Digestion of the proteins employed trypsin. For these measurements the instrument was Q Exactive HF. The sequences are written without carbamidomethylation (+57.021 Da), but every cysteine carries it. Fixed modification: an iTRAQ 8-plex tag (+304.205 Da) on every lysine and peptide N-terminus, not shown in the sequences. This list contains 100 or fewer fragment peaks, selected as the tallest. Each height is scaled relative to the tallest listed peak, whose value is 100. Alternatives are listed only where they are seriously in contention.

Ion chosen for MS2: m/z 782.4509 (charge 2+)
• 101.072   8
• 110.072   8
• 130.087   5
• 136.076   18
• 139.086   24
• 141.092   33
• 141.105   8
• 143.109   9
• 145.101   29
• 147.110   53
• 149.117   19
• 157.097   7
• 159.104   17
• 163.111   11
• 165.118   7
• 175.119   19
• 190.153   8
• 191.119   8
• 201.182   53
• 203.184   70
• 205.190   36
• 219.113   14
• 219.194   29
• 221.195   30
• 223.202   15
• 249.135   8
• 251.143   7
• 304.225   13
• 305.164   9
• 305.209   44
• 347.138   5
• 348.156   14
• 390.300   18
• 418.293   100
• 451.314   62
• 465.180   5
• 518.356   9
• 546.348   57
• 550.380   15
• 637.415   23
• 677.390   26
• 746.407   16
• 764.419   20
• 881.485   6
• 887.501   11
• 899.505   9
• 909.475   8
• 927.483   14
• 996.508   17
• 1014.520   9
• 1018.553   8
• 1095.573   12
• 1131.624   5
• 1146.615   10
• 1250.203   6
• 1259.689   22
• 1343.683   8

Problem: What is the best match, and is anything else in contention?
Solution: IQMSYSVK (0.99)

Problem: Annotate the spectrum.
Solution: 418.293 (b1), 451.314 (y1), 546.348 (b2), 305.209 (intact tag), 677.390 (b3), 637.415 (y3), 764.419 (b4), 390.300 (a1), 136.076 (immonium Y), 996.508 (b6-H2O), 746.407 (b4-H2O), 550.380 (y2), 927.483 (b5), 1095.573 (b7-H2O), 887.501 (y5), 1146.615 (y7), 1014.520 (b6), 518.356 (a2), 101.072 (immonium Q), 1018.553 (y6), 909.475 (b5-H2O), 347.138 (int. QMS)

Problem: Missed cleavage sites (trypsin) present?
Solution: There are none.

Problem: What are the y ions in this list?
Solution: y1, y2, y3, y5, y6 and y7.